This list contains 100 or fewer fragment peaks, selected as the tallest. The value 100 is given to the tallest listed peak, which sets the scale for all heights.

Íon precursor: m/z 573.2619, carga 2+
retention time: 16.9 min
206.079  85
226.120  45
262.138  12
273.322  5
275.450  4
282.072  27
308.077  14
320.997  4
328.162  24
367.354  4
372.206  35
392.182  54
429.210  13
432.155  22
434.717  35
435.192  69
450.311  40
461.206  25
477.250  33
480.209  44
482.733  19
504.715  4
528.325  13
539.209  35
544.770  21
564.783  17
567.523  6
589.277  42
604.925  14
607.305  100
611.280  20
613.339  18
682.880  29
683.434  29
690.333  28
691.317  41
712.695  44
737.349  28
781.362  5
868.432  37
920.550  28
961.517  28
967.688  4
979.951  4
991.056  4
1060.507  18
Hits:
* DYLM[Oxidation]PFTDK (confidence 90%)
Monoisotopic mass: 1144.5111 Da
Share of listed intensity explained: 16%
Bond coverage: 3 of 8
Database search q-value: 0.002
Protein match: Probable mannosyltransferase KTR3 (KTR3, P38130)
Protein positions: 64-72
Taxon: Saccharomyces cerevisiae
Observed mass: 1144.509 Da
Residues the ladder does not order: D1-L3, P5-T7, D8-K9
Ion assignments:
- 607.305: y5+
- 392.182: b3+
- 539.209: b4+
- 262.138: y2+

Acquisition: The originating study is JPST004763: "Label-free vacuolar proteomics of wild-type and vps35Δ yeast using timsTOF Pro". Organism(s): Saccharomyces cerevisiae. Experimental condition: strain: BY4741; material: isolated vacuoles; genotype: wild type; time: stationary phase. The enzyme used for digestion was trypsin. The mass spectrometer was timsTOF Pro.